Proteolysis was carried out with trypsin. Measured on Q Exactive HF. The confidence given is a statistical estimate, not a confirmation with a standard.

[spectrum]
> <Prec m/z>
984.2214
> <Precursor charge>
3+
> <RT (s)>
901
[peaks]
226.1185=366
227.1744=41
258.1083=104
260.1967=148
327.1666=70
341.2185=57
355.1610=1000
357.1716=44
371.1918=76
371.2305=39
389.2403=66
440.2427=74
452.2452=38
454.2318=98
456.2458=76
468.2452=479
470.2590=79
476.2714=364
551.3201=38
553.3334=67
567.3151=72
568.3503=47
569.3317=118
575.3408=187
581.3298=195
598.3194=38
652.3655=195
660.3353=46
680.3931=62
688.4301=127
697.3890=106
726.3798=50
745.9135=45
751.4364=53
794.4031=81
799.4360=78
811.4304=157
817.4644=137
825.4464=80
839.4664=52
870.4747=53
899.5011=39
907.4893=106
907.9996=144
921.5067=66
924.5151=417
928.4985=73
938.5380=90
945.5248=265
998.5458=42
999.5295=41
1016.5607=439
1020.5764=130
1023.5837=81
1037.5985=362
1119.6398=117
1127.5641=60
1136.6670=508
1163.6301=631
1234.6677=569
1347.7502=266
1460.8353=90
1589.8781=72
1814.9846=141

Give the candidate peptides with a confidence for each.
VVEQLQNLIVPQELLAFAQEIVSELK - 0.99

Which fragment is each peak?
y2 = 260.1967 | y3 = 389.2403 | y4 = 476.2714 | y5 = 575.3408 | y6 = 688.4301 | y7 = 817.4644 | y8 = 945.5248 | y9 = 1016.5607 | y10 = 1163.6301 | y11 = 1234.6677 | y12 = 1347.7502 | y13 = 1460.8353 | y14 = 1589.8781 | y16 = 1814.9846 | y16²⁺ = 907.9996 | b4 = 456.2458 | b5 = 569.3317 | b6 = 697.3890 | b7 = 811.4304 | b8 = 924.5151 | b9 = 1037.5985 | b10 = 1136.6670 | y3-H2O = 371.2305 | y8-NH3 = 928.4985 | y9-H2O = 998.5458 | y9-NH3 = 999.5295 | b5-H2O = 551.3201 | b7-NH3 = 794.4031 | b8-NH3 = 907.4893 | b9-NH3 = 1020.5764 | b10-NH3 = 1119.6398 | PQ internal = 226.1185 | LI internal = 227.1744 | EQ internal = 258.1083 | NLI internal = 341.2185 | PQE internal = 355.1610 | EQL internal = 371.1918 | VPQE internal = 454.2318 | PQEL internal = 468.2452 | VEQL internal = 470.2590 | PQELL internal = 581.3298 | PQELLA internal = 652.3655